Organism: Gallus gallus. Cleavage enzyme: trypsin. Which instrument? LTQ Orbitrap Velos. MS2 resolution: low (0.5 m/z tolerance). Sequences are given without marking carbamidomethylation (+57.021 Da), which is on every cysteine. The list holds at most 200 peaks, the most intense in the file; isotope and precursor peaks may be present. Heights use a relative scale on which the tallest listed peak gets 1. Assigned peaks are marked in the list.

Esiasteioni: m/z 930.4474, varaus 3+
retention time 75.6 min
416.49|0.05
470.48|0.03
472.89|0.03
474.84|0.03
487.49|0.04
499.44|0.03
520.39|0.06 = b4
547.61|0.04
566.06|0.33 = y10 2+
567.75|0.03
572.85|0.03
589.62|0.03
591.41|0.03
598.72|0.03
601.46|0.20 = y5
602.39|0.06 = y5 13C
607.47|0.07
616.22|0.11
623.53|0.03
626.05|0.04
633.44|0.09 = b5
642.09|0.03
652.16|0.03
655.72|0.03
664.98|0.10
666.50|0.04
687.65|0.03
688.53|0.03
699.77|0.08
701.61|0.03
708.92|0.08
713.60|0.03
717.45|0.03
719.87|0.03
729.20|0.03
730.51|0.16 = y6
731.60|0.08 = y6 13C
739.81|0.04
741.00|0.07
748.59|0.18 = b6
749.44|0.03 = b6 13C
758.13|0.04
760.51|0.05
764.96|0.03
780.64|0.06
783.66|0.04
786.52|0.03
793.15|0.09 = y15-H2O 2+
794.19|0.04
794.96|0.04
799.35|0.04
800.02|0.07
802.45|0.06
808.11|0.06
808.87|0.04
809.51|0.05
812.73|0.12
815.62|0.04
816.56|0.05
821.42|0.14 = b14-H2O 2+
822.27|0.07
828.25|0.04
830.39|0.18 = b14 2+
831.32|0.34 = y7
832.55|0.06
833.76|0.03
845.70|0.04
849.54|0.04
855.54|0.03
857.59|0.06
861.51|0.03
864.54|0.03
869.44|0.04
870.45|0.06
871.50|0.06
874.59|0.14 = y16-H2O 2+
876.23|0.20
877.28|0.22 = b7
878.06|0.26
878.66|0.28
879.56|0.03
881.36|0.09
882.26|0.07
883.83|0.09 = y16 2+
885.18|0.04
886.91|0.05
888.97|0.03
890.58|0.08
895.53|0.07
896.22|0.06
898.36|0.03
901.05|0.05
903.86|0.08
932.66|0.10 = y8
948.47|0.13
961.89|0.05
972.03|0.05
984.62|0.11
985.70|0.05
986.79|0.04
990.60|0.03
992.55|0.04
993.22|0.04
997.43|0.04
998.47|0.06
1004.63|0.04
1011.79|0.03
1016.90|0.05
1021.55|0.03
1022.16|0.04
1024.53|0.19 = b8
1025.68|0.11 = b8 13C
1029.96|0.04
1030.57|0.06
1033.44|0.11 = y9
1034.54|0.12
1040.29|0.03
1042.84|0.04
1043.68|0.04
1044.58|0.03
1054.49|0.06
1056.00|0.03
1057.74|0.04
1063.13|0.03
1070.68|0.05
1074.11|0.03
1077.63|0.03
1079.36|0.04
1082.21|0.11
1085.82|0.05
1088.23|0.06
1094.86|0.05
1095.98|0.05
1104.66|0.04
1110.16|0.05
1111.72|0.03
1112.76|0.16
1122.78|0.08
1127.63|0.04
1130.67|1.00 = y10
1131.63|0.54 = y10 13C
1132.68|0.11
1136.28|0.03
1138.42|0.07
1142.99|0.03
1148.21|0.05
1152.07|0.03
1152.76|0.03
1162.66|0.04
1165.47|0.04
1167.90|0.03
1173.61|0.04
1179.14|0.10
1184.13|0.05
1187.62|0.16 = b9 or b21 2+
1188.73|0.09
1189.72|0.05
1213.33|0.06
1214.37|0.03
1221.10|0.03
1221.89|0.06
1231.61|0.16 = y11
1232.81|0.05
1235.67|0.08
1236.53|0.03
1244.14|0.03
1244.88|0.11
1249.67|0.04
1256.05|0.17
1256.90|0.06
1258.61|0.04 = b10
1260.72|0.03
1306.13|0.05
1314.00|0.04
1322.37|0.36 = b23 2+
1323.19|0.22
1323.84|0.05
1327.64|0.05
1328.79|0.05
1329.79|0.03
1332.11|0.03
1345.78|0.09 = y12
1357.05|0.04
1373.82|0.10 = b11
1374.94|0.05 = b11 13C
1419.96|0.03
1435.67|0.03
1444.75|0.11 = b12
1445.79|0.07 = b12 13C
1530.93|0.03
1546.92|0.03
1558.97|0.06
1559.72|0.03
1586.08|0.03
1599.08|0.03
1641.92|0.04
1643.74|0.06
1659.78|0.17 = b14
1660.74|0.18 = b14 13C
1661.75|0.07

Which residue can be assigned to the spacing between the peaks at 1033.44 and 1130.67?
The match is proline (P): gap 97.23, residue mass 97.05.

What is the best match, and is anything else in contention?
YKDLIDEFYADANTPTTTENALRQ - 0.99